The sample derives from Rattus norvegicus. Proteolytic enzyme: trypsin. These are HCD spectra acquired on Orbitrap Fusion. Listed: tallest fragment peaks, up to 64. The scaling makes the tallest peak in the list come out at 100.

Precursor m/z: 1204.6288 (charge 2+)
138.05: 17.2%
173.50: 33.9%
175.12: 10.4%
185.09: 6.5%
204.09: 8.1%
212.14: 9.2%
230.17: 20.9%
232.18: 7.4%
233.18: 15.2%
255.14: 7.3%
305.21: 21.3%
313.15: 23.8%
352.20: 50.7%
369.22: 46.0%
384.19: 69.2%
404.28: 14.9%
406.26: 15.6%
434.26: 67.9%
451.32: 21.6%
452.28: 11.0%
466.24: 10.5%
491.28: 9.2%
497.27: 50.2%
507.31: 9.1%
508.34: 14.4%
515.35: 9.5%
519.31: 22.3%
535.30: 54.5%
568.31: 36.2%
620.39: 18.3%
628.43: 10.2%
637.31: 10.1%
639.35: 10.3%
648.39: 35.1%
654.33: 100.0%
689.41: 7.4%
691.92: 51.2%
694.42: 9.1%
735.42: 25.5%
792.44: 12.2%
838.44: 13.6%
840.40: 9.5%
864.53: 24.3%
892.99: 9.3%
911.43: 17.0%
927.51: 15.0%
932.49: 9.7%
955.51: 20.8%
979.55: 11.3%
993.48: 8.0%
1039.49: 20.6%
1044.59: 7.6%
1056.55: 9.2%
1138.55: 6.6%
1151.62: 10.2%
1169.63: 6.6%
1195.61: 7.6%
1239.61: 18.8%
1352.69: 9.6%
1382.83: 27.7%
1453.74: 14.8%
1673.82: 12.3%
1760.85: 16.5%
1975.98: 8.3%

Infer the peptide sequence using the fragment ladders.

The precursor, m/z 1204.6288 with charge state 2+, has neutral mass 2407.243 Da.

y series (read from the C-terminus; start 19.018, water plus a proton):
y1 175.12: +156.10 = R
y3 369.22: +194.10 = a gap that fits G + H, or P + P (order open)
y? 654.33: +285.11 = an unread stretch
y? 840.40: +186.07 = a gap that fits W, or A + D, or E + G (order open)
y? 911.43: +71.03 = A
y? 1039.49: +128.06 = Q
y? 1138.55: +99.06 = V
y? 1239.61: +101.06 = T
y? 1352.69: +113.08 = L/I
y? 1453.74: +101.05 = T
y? 1673.82: +220.08 = a gap that fits G + Y (order open)
y? 1760.85: +87.03 = S
MH+ exceeds the last y ion by 647.40, corresponding to an unread stretch

b ions, from the N-terminus, starting at a proton (1.007):
b1 434.26: +433.25 = E with the terminal +304.21
b2 535.30: +101.04 = T
b3 648.39: +113.09 = L/I
b4 735.42: +87.03 = S
b5 792.44: +57.02 = G
b6 955.51: +163.07 = Y
b7 1056.55: +101.04 = T
b8 1169.63: +113.08 = L/I

What the steps support is (tmtpro)-ETLSGYTLTVQA[gap 186.07][gap 285.11][gap 194.10]R; they leave the rest open. Read L as L or I.

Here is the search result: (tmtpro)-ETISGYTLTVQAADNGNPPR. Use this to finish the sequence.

AD weighs 186.064, for the gap of 186.07.
NGN weighs 285.107, for the gap of 285.11.
PP weighs 194.106, for the gap of 194.10.
The whole peptide comes to 2407.230 Da, against 2407.243 measured.

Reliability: 0.90
Identified fragments:
175.12 y1
369.22 y3
654.33 y6
840.40 y8
911.43 y9
1039.49 y10
1138.55 y11
1239.61 y12
1352.69 y13
1453.74 y14
1673.82 y16
1760.85 y17
434.26 b1
535.30 b2
648.39 b3
735.42 b4
792.44 b5
955.51 b6
1056.55 b7
1169.63 b8
255.14 y2-17
352.20 y3-17
466.24 y4-17
637.31 y6-17
1151.62 b8-18
406.26 a1
507.31 a2
620.39 a3
927.51 a6
1195.61 precursor-18^2
305.21 intact tag